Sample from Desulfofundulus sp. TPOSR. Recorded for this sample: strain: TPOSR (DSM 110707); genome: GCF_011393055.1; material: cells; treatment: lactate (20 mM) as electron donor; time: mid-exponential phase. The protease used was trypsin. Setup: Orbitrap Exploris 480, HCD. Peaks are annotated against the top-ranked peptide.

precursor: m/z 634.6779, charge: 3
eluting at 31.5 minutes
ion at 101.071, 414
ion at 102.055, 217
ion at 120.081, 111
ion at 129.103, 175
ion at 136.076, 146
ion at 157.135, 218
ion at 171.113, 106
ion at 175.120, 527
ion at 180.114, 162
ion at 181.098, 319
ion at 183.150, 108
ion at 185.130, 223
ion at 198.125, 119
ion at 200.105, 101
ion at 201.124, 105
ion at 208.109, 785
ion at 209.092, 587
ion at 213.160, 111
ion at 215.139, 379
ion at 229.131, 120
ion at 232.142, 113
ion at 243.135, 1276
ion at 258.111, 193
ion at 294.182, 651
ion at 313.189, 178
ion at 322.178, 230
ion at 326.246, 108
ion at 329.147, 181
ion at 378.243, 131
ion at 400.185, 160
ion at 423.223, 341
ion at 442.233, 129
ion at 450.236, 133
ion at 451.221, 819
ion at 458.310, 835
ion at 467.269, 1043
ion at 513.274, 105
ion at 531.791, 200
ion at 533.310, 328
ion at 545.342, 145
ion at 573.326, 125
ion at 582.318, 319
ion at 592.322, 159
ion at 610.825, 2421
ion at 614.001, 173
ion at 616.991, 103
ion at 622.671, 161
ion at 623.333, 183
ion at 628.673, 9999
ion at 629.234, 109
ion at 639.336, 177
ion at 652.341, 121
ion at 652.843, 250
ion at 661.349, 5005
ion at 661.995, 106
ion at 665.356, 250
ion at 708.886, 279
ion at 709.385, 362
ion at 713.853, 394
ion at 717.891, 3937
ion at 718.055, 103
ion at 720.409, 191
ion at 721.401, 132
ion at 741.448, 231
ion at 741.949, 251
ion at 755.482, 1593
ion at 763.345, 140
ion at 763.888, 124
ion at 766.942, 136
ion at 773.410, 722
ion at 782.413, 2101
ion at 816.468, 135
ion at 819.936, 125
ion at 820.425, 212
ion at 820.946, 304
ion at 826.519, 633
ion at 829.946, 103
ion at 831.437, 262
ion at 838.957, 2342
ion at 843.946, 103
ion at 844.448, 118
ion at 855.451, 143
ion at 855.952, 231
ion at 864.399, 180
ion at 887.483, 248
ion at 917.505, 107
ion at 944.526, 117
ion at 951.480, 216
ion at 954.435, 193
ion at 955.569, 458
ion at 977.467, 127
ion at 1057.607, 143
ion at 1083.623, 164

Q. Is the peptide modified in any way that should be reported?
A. The answer is no.

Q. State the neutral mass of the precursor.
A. 1901.012 Da, i.e. (m/z − 1.00728) × 3.

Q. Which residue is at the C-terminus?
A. That is arginine (R).

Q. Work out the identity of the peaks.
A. {"y1": 175.120, "y4": 458.310, "y6": 720.409, "y8 2+": 467.269, "y9 2+": 531.791, "y10 2+": 582.318, "y11 2+": 610.825, "y12 2+": 661.349, "y13 2+": 717.891, "y14 2+": 782.413, "y15 2+": 838.957, "y16 2+": 887.483, "y2-NH3": 229.131, "y12-H2O 2+": 652.341, "y12-NH3 2+": 652.843, "y13-H2O 2+": 708.886, "y13-NH3 2+": 709.385, "y14-H2O 2+": 773.410, "y15-H2O 2+": 829.946, "b2-H2O": 208.109, "b2-NH3": 209.092, "b3-NH3": 322.178, "b4-H2O": 450.236, "b4-NH3": 451.221, "b9-H2O": 951.480, "b13-H2O 2+": 713.853, "b14-NH3 2+": 763.888, "b15-H2O 2+": 819.936, "b15-NH3 2+": 820.425, "b16-H2O 2+": 855.451, "a1": 101.071, "a2": 198.125, "prec-H2O 3+": 628.673, "int. LA-CO": 157.135, "int. LA": 185.130, "int. LT": 215.139, "int. LE": 243.135, "immonium E": 102.055, "immonium F": 120.081, "b16-H2O 2+ iso1": 855.952}

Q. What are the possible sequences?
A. QPLELTGTEGRFDVLAR
Estimated probability: 99%
Likely also present: LVLLGSEAAAVAR (2+), giving b2 213.160, b3 326.246, y9 831.437, y10 944.526, y11 1057.607